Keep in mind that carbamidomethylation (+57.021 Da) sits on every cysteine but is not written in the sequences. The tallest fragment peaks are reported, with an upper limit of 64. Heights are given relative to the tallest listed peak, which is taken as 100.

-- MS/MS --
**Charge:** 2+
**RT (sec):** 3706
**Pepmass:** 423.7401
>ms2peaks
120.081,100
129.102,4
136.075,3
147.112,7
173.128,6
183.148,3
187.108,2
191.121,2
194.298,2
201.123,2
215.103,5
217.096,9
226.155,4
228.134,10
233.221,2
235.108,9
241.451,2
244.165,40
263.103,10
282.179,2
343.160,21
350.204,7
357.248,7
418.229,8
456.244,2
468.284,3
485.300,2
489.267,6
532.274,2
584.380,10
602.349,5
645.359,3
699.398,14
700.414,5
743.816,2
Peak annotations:
147.112,y1
244.165,y2
357.248,y3
485.300,y4
584.380,y5
699.398,y6
350.204,y6²⁺
263.103,b2
129.102,y1-H2O
226.155,y2-H2O
468.284,y4-NH3
235.108,a2
187.108,internal DV-CO
215.103,internal DV
228.134,internal VQ
343.160,internal DVQ
456.244,internal DVQI
120.081,immonium F
Potential peptides:
1. FDVQIPK [0.99]
Share of listed intensity explained: 80%; From protein: Inter-alpha-trypsin inhibitor heavy chain H2 (ITIH2, P19823); Location: 106-112; Measured neutral mass: 845.466 Da

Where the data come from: Species: Homo sapiens. Sample details: material: L-PRF conditioned medium; extract: conditioned medium, 3 kDa ultrafiltration. Enzymatic digestion was performed using trypsin. Tandem mass spectra were obtained on LTQ Orbitrap Elite by means of HCD fragmentation.